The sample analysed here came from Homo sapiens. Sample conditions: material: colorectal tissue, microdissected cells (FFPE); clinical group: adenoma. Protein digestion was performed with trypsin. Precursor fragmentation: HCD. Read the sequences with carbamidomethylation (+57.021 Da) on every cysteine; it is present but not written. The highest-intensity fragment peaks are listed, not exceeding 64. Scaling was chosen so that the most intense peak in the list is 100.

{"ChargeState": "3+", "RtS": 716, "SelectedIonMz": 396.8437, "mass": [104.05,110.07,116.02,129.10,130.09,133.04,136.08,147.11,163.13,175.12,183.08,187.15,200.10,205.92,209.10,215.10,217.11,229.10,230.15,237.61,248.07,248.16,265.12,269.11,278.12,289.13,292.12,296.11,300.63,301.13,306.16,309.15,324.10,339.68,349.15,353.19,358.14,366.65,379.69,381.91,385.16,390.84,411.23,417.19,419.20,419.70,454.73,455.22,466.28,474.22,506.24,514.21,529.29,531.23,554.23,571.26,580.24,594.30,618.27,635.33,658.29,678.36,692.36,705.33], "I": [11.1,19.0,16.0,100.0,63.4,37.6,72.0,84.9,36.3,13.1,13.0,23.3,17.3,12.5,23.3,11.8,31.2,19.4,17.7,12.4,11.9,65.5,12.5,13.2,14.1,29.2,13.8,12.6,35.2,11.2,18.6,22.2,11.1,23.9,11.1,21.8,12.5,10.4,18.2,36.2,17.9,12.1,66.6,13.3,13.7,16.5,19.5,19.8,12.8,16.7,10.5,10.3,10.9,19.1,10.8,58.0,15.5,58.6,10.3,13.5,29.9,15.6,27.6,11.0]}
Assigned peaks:
y1 +K 147.11
y2 +T 248.16
y3 +Y 411.23
y4 +C 571.26
y5 +S 658.29
b2 +KC 289.13
b3 +Q 417.19
b3^2 209.10
b4 +G 474.22
b4^2 237.61
b5 +G 531.23
b6 +S 618.27
y1-H2O 129.10
y1-NH3 130.09
y2-H2O 230.15
y4-NH3 554.23
y6-H2O^2 349.15
b4-NH3^2 229.10
b5-NH3 514.21
b6-H2O^2 300.63
precursor-H2O^3 390.84
internal SC 248.07
internal YT 265.12
internal CY-CO 296.11
internal CY 324.10
Imm-C(cam) 133.04
Imm-Y 136.08
Top candidate: KCQGGSCYTK
Est. probability: 0.99
Modified residues: only the fixed ones | Formula: C47H77N15O17S2 | Calculated mass: 1187.5063 Da | Mass error: +2.5 ppm | Intensity explained: 56% | Backbone bonds with an ion: 8 of 9 | Taxon: Homo sapiens | Precursor neutral mass: 1187.509 Da